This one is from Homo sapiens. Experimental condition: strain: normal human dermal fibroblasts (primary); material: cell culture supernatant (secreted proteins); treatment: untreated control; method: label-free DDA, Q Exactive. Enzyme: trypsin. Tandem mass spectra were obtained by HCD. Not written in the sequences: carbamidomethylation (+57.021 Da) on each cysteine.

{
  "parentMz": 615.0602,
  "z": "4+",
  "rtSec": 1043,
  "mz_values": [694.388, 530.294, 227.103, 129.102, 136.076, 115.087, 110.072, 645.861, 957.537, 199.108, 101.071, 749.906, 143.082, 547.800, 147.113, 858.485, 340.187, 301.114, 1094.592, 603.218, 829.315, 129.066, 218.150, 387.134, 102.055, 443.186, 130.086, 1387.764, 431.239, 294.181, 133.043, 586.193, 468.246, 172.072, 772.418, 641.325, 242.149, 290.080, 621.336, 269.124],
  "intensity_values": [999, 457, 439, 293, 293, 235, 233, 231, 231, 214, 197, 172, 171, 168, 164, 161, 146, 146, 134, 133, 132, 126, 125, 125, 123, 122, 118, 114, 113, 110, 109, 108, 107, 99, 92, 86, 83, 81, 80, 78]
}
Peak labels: 101.07 = immonium Q, 102.06 = immonium E, 110.07 = immonium H, 115.09 = a(2), 129.07 = int AG, 129.10 = y(1)-H2O, 130.09 = y(1)-NH3, 133.04 = immonium C(cam), 143.08 = b(2), 147.11 = y(1), 172.07 = int GN, 199.11 = int PE-CO, 218.15 = y(2), 227.10 = int PE, 242.15 = int LQ, 290.08 = int EC, 294.18 = int PPV, 301.11 = int GNE, 340.19 = int PEL, 387.13 = int ECP, 431.24 = int PPVH, 443.19 = b(5), 468.25 = int PELQ, 530.29 = y(5), 547.80 = y(10)^2, 586.19 = b(6)-NH3, 603.22 = b(6), 641.33 = y(6)-H2O, 645.86 = y(12)^2, 694.39 = y(13)^2, 749.91 = y(14)-NH3^2, 772.42 = y(7), 829.32 = b(8), 957.54 = y(9), 1094.59 = y(10), 1387.76 = y(13)
Call: AAGNECPELQPPVHGKIEPSQAK
Probability: 99%
Elemental formula: C105H169N31O35S | Theoretical neutral mass: 2456.2118 Da | Mass error: -0.0 ppm | Backbone bonds with an ion: 12 of 22 | Protein: Mannan-binding lectin serine protease 1 (MASP1, P48740) | Protein positions: 296-318 | Observed mass: 2456.212 Da